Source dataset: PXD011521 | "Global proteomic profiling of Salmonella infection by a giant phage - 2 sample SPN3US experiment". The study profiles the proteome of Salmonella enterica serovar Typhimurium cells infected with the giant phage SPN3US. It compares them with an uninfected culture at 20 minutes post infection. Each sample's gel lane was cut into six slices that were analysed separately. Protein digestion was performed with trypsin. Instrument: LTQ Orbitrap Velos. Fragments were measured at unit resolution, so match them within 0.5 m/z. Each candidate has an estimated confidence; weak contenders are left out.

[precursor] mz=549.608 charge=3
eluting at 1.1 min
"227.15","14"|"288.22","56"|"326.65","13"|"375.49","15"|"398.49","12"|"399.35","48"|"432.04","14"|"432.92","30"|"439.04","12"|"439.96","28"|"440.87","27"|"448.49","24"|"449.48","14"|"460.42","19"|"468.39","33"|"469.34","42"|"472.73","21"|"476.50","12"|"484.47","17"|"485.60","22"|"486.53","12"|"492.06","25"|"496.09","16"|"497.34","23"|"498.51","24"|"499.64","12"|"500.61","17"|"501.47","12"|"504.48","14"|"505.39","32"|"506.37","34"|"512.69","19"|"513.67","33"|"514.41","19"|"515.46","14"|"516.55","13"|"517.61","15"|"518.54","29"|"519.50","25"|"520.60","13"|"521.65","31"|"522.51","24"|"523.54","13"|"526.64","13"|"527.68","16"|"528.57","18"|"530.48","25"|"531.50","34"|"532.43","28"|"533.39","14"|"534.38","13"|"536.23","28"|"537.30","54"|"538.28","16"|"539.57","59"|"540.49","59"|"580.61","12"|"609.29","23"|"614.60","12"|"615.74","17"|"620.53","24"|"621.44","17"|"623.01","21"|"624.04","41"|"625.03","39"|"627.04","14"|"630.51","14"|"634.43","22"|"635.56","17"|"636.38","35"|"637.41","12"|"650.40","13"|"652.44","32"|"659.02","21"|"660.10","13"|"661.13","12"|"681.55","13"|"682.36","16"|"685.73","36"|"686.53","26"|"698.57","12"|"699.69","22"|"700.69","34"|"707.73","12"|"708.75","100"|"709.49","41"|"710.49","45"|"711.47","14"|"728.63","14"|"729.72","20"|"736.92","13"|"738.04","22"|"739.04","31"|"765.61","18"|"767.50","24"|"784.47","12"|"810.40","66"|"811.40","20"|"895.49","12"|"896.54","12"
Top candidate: VALDPLTGPM(ox)P(ox)YQGR
Confidence: 40%
Other possibilities: VAIDPLTGPM(ox)P(ox)YQGR, probability 20%
These differ only by I and L, which have the same mass.
Marked peaks (first sequence): 636.38 [y5], 469.34 [y8^2], 682.36 [y12^2], 739.04 [y13^2], 399.35 [b4], 609.29 [b6], 710.49 [b7], 767.50 [b8], 432.92 [b9^2], 506.37 [b10^2], 708.75 [b13^2], 736.92 [b14^2], 505.39 [y4-H2O], 637.41 [y5 13C], 711.47 [b7 13C]